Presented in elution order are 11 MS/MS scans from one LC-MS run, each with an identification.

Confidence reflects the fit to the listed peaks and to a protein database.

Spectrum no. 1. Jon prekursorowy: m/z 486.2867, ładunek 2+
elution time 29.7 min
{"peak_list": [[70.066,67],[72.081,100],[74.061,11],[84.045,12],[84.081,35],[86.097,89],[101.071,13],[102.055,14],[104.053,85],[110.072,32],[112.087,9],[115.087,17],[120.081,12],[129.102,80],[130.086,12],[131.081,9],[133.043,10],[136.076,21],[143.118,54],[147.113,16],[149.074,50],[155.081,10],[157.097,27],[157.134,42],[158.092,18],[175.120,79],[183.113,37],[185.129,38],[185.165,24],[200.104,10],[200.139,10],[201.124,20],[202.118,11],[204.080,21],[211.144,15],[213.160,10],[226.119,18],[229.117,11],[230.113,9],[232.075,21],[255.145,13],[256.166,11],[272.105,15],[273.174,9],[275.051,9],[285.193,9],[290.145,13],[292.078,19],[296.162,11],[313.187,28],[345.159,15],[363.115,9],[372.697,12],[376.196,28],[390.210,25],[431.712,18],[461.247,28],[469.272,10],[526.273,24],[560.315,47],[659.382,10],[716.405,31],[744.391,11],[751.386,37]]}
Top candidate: GVVGVVAGSAR
Posterior probability: 99%
Lower-ranked matches: none
Modifications: none | Molecular formula: C41H74N14O13 | Taxon: Streptomyces peucetius | Observed mass: 970.559 Da | Order taken from the database: G1-V2, G8-A10
Peaks accounted for: 72.081 -> V immonium, 112.087 -> R-17 immonium, 129.102 -> a2, 157.097 -> b2, 158.092 -> y1-17, 175.120 -> y1, 256.166 -> b3, 285.193 -> a4, 313.187 -> b4, 390.210 -> y4, 461.247 -> y5, 560.315 -> y6, 659.382 -> y7, 716.405 -> y8

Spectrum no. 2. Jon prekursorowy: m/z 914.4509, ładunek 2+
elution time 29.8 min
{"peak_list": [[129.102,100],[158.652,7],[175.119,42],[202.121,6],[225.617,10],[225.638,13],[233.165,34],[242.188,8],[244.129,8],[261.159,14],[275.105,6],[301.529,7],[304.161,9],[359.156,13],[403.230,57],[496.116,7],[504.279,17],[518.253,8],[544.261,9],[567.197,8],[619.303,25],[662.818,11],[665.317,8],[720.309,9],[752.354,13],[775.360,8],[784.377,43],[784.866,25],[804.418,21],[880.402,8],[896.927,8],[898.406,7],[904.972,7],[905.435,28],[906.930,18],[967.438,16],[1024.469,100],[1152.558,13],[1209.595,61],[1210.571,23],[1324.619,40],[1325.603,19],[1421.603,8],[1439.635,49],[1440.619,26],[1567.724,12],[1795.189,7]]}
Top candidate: FLKDDGKGSQSFDVER
Posterior probability: 99%
Lower-ranked matches: none
Modifications: none | Molecular formula: C79H122N22O28 | Observed mass: 1826.887 Da | Order taken from the database: F1-L2
Peaks accounted for: 175.119 -> y1, 233.165 -> a2, 244.129 -> internal-KD, 261.159 -> b2, 304.161 -> y2, 359.156 -> internal-KDD, 403.230 -> y3, 504.279 -> b4, 518.253 -> y4, 619.303 -> b5, 662.818 -> y12^2, 665.317 -> y5, 720.309 -> y13^2, 752.354 -> y6, 775.360 -> y14-18^2, 784.377 -> y14^2, 804.418 -> b7, 880.402 -> y7, 905.435 -> precursor-18^2, 967.438 -> y8, 1024.469 -> y9, 1152.558 -> y10, 1209.595 -> y11, 1324.619 -> y12, 1421.603 -> y13-18, 1439.635 -> y13, 1567.724 -> y14

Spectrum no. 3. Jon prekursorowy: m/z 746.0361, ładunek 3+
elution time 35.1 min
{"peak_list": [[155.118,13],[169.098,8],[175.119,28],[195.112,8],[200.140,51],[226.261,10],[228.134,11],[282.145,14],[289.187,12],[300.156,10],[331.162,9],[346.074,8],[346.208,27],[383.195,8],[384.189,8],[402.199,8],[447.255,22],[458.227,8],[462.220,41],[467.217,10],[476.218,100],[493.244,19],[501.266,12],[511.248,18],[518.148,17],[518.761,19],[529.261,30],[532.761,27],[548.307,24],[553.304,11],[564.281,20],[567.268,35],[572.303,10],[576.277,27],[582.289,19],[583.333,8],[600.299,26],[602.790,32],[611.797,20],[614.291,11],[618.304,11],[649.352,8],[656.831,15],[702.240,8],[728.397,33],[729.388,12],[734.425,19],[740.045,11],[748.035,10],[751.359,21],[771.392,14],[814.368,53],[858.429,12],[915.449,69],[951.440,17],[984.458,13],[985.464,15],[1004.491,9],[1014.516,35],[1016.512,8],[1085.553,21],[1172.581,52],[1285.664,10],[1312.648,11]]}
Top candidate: GLGRDDAEHLSAVGSGMHSLAR
Posterior probability: 99%
Lower-ranked matches: none
Modifications: none | Molecular formula: C91H150N32O32S | Taxon: Streptomyces peucetius | Observed mass: 2235.086 Da | Order taken from the database: G1-G3, R4-D6, A7-E8, G16-M17, H18-A21
Peaks accounted for: 175.119 -> y1, 200.140 -> a3, 228.134 -> b3, 458.227 -> y9^2, 467.217 -> b9-18^2, 476.218 -> b9^2, 532.761 -> b10^2, 567.268 -> b11-18^2, 576.277 -> b11^2, 583.333 -> y5, 602.790 -> b12-18^2, 611.797 -> b12^2, 614.291 -> b6, 771.392 -> y7, 814.368 -> b8, 858.429 -> y8, 915.449 -> y9, 951.440 -> b9, 1014.516 -> y10, 1085.553 -> y11, 1172.581 -> y12, 1285.664 -> y13

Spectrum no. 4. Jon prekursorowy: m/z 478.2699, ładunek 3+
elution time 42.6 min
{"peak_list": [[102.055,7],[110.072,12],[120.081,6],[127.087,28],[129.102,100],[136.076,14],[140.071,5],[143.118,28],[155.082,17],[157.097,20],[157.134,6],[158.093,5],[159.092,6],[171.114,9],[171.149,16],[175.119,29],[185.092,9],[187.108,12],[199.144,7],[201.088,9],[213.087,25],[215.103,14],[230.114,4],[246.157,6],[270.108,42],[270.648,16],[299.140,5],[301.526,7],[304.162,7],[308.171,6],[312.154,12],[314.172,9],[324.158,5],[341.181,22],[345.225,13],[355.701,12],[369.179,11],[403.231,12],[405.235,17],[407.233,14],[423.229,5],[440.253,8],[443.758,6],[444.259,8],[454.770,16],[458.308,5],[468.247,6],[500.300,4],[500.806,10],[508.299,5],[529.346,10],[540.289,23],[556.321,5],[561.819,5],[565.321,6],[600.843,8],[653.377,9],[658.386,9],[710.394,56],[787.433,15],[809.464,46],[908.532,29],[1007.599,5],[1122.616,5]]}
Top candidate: GVGPDVVVGLHVER
Posterior probability: 99%
Lower-ranked matches: none
Modifications: none | Molecular formula: C63H105N19O19 | Observed mass: 1431.788 Da | Order taken from the database: G1-V2
Peaks accounted for: 102.055 -> E immonium, 110.072 -> H immonium, 127.087 -> internal-GP-28, 129.102 -> a2, 143.118 -> internal-GL-28, 155.082 -> internal-GP, 157.097 -> b2, 158.093 -> y1-17, 171.114 -> internal-GL, 171.149 -> internal-VV-28, 175.119 -> y1, 185.092 -> internal-PD-28, 187.108 -> internal-DV-28, 199.144 -> internal-VV, 213.087 -> internal-PD, 215.103 -> internal-DV, 270.108 -> internal-GPD, 270.648 -> y4^2, 304.162 -> y2, 308.171 -> internal-GLH, 312.154 -> internal-PDV, 314.172 -> internal-DVV, 355.701 -> y6^2, 369.179 -> internal-VGPD, 403.231 -> y3, 405.235 -> y7^2, 407.233 -> y11^3, 454.770 -> y8^2, 540.289 -> y4, 556.321 -> b12-18^2, 561.819 -> y10^2, 565.321 -> b12^2, 653.377 -> y5, 710.394 -> y6, 809.464 -> y7, 908.532 -> y8, 1007.599 -> y9

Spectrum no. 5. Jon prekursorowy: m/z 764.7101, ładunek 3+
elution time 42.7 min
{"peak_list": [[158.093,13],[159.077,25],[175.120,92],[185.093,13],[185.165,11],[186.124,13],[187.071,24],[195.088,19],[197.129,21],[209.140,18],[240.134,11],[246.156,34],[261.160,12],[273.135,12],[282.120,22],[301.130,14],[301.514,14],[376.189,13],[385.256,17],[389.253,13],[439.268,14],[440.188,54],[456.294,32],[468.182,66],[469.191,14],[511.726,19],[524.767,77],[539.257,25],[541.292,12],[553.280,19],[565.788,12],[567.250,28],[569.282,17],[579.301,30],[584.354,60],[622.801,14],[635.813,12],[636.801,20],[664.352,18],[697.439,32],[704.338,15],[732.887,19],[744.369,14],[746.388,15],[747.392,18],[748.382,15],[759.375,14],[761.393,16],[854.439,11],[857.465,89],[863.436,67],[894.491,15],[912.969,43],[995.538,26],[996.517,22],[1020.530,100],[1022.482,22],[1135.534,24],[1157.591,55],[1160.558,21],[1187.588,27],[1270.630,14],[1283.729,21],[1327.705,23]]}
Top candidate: DASGHVGFGHGIHYC[Carbamidomethyl]LGAPLAR
Posterior probability: 99%
Lower-ranked matches: none
Modifications: carbamidomethylation on C15 | Molecular formula: C101H150N32O28S | Observed mass: 2291.108 Da | Order taken from the database: D1-A2, S3-H5, G7-F8, G17-A18, P19-L20
Peaks accounted for: 158.093 -> y1-17, 159.077 -> a2, 175.120 -> y1, 187.071 -> b2, 195.088 -> internal-GH, 246.156 -> y2, 273.135 -> internal-HY-28, 282.120 -> internal-SGH, 301.130 -> internal-HY, 439.268 -> y4-17, 440.188 -> a5, 456.294 -> y4, 468.182 -> b5, 511.726 -> b11^2, 539.257 -> a6, 567.250 -> b6, 579.301 -> y10^2, 584.354 -> y6, 636.801 -> b13^2, 664.352 -> y12^2, 697.439 -> y7, 732.887 -> y13^2, 761.393 -> y14^2, 857.465 -> y8, 863.436 -> y16^2, 912.969 -> y17^2, 1020.530 -> y9, 1135.534 -> b12, 1157.591 -> y10, 1327.705 -> y12

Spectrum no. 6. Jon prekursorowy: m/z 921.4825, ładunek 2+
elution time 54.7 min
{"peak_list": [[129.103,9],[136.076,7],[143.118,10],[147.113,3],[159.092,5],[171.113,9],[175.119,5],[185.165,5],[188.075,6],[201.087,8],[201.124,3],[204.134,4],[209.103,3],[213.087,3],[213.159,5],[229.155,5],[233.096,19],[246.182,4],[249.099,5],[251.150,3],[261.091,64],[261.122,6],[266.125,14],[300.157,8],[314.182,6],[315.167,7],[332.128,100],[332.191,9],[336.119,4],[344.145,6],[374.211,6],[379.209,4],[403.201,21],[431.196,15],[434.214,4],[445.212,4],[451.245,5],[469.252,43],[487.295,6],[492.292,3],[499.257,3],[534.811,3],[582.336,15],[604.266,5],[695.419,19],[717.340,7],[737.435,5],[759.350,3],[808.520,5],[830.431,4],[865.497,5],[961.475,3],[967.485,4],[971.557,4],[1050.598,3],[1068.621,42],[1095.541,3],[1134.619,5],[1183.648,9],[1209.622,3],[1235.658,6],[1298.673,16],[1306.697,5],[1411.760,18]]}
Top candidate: MEAVLDDPYILIHQGK
Posterior probability: 99%
Lower-ranked matches: none
Modifications: none | Molecular formula: C83H132N20O25S | Taxon: Streptomyces peucetius | Observed mass: 1840.950 Da | Order taken from the database: M1-E2, P8-I10
Peaks accounted for: 129.103 -> y1-18, 136.076 -> Y immonium, 143.118 -> internal-AV-28, 147.113 -> y1, 171.113 -> internal-AV, 185.165 -> internal-VL-28, 201.087 -> internal-EA, 204.134 -> y2, 213.087 -> internal-DP, 213.159 -> internal-VL, 233.096 -> a2, 251.150 -> internal-IH, 261.091 -> b2, 261.122 -> internal-PY, 266.125 -> internal-HQ, 300.157 -> internal-EAV, 314.182 -> y3-18, 315.167 -> y3-17, 332.128 -> b3, 332.191 -> y3, 344.145 -> internal-LDD, 379.209 -> internal-IHQ, 403.201 -> a4, 431.196 -> b4, 451.245 -> y4-18, 469.252 -> y4, 487.295 -> internal-PYIL, 492.292 -> internal-LIHQ, 534.811 -> y9^2, 582.336 -> y5, 695.419 -> y6, 737.435 -> internal-PYILIH, 1068.621 -> y9, 1183.648 -> y10, 1298.673 -> y11, 1411.760 -> y12

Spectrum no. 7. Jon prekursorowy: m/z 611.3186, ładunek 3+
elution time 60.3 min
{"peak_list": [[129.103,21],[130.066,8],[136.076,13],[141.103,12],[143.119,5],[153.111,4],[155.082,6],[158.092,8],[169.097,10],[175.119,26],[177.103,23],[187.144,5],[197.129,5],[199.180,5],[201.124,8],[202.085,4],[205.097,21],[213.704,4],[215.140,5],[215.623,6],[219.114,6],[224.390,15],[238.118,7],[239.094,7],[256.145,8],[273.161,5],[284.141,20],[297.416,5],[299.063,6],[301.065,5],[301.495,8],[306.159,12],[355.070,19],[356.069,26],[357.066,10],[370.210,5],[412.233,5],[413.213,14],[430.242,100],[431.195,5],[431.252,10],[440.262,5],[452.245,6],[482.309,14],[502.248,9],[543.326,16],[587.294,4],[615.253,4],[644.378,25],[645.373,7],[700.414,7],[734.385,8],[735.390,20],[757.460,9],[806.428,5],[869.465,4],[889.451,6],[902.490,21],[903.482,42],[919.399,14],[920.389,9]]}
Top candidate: GVPWFASNTDLTIPSAR
Posterior probability: 90%
Lower-ranked matches: none
Modifications: none | Molecular formula: C83H126N22O25 | Observed mass: 1830.934 Da | Order taken from the database: G1-F5, A6-D10, P14-A16
Peaks accounted for: 129.103 -> a2, 158.092 -> y1-17, 175.119 -> y1, 215.623 -> y4^2, 412.233 -> y4-18, 413.213 -> y4-17, 430.242 -> y4, 502.248 -> internal-PWFA, 543.326 -> y5, 587.294 -> b5, 644.378 -> y6, 757.460 -> y7

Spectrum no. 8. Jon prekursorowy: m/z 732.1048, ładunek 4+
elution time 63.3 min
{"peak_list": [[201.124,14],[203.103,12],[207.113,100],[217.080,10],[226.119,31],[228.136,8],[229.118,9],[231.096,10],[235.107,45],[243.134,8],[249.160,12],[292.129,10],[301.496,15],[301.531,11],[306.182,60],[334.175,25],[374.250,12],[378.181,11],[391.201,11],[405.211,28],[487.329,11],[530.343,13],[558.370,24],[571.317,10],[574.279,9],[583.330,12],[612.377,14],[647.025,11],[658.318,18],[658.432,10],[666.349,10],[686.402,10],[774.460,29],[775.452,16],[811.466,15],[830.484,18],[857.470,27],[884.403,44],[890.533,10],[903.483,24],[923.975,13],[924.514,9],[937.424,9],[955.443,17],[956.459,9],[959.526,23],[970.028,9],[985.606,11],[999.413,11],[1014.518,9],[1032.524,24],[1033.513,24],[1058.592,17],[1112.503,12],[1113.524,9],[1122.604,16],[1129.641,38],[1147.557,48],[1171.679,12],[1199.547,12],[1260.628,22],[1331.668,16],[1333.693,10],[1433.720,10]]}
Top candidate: AYLEAEGHADAAFFTALDEESEALAKR
Posterior probability: 90%
Lower-ranked matches: none
Modifications: none | Molecular formula: C129H193N33O45 | Observed mass: 2924.390 Da | Order taken from the database: A1-Y2, L3-A12, F13-T15, S21-E22, A25-R27
Peaks accounted for: 207.113 -> a2, 235.107 -> b2, 374.250 -> y3, 487.329 -> y4, 558.370 -> y5, 574.279 -> y10^2, 666.349 -> y12^2, 774.460 -> y7, 903.483 -> y8, 1014.518 -> y9-18, 1032.524 -> y9, 1147.557 -> y10, 1199.547 -> b12, 1260.628 -> y11, 1331.668 -> y12

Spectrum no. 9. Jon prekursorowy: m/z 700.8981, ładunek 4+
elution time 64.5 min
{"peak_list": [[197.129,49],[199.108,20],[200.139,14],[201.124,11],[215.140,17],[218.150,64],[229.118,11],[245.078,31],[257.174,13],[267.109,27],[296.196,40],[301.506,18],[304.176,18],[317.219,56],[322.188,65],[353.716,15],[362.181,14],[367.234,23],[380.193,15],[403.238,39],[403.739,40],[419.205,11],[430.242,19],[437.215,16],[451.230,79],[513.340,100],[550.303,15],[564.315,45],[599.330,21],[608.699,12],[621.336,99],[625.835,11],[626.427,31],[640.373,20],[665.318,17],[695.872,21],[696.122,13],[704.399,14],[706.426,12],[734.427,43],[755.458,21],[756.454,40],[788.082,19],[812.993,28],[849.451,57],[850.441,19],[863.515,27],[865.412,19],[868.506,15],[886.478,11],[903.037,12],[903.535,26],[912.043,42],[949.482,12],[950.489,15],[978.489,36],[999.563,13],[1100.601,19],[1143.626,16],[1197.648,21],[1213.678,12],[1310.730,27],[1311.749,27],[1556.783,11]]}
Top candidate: ALHELGIDEPTLLRVPGSFELPVVAK
Posterior probability: 99%
Lower-ranked matches: none
Modifications: none | Molecular formula: C129H210N32O37 | Taxon: Streptomyces peucetius | Observed mass: 2799.563 Da | Order taken from the database: A1-H3, L13-E20, P22-V23, A25-K26
Peaks accounted for: 197.129 -> internal-VP, 199.108 -> internal-PT, 200.139 -> y2-18, 201.124 -> y2-17, 215.140 -> internal-TL, 218.150 -> y2, 229.118 -> internal-ID, 245.078 -> internal-DE, 257.174 -> y5^2, 267.109 -> internal-HE, 296.196 -> internal-PVV, 304.176 -> b3-18, 317.219 -> y3, 322.188 -> b3, 362.181 -> internal-LHE-18, 367.234 -> internal-PVVA, 380.193 -> internal-LHE, 437.215 -> internal-HELG, 451.230 -> b4, 513.340 -> y5, 564.315 -> b5, 621.336 -> b6, 626.427 -> y6, 706.426 -> a7, 734.427 -> b7, 756.454 -> y14^2, 812.993 -> y15^2, 849.451 -> b8, 863.515 -> y16^2, 903.037 -> y17-18^2, 903.535 -> y17-17^2, 912.043 -> y17^2, 950.489 -> a9, 978.489 -> b9

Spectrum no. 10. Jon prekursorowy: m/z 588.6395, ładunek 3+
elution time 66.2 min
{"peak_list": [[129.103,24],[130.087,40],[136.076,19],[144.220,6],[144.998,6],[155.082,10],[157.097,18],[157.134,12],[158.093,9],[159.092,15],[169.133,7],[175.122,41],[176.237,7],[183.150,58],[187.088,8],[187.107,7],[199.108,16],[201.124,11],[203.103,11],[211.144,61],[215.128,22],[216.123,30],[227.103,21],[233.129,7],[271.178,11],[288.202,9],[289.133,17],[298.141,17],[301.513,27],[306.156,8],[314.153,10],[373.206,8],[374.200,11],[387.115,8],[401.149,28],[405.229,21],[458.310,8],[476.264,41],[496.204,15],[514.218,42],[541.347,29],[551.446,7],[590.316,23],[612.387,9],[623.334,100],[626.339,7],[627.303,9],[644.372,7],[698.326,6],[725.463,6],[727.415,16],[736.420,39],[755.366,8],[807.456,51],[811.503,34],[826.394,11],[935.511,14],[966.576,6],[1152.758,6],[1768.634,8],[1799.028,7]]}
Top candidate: TTPEATDLQALFAVMR
Posterior probability: 99%
Lower-ranked matches: none
Modifications: none | Molecular formula: C77H126N20O25S | Taxon: Streptomyces peucetius | Observed mass: 1762.897 Da | Order taken from the database: P3-L8
Peaks accounted for: 158.093 -> y1-17, 175.122 -> y1, 203.103 -> b2, 289.133 -> y2-17, 298.141 -> internal-PEA, 306.156 -> y2, 405.229 -> y3, 476.264 -> y4, 514.218 -> internal-PEATD, 623.334 -> y5, 627.303 -> internal-PEATDL, 736.420 -> y6, 807.456 -> y7, 935.511 -> y8

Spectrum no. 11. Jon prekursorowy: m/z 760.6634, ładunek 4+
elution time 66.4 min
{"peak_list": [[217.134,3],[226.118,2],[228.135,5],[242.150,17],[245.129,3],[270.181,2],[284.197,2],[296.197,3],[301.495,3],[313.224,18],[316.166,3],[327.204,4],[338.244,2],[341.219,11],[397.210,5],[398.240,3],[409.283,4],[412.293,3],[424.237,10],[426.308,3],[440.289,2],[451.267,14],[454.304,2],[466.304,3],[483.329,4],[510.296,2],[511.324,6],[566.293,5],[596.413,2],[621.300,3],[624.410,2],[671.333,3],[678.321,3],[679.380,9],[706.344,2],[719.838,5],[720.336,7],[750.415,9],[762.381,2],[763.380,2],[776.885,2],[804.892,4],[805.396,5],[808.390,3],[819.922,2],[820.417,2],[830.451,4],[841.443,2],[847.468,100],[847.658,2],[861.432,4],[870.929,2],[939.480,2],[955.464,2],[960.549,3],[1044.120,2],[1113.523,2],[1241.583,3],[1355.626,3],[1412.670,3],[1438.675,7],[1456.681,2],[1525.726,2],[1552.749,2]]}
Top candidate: LAGVLGLPFAFAHHFSAQNTIPALDLYR
Posterior probability: 90%
Lower-ranked matches: none
Modifications: none | Molecular formula: C144H215N37O36 | Observed mass: 3038.624 Da | Order taken from the database: L1-G3, P8-T20, L26-R28
Peaks accounted for: 217.134 -> internal-PF-28, 228.135 -> internal-AGV, 242.150 -> b3, 245.129 -> internal-PF, 270.181 -> internal-GVL, 284.197 -> internal-LGL, 313.224 -> a4, 316.166 -> internal-PFA, 327.204 -> internal-GVLG, 341.219 -> b4, 397.210 -> internal-PALD, 424.237 -> y7^2, 426.308 -> a5, 451.267 -> y3, 454.304 -> b5, 483.329 -> a6, 510.296 -> internal-PALDL, 511.324 -> b6, 566.293 -> y4, 596.413 -> a7, 624.410 -> b7, 671.333 -> internal-PFAFAH, 679.380 -> y5, 750.415 -> y6, 847.468 -> y7, 960.549 -> y8

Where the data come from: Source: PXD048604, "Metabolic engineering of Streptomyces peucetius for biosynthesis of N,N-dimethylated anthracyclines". Species: Streptomyces peucetius subsp. caesius. Protease: trypsin. For these measurements the instrument was Q Exactive HF and fragmentation was done by HCD.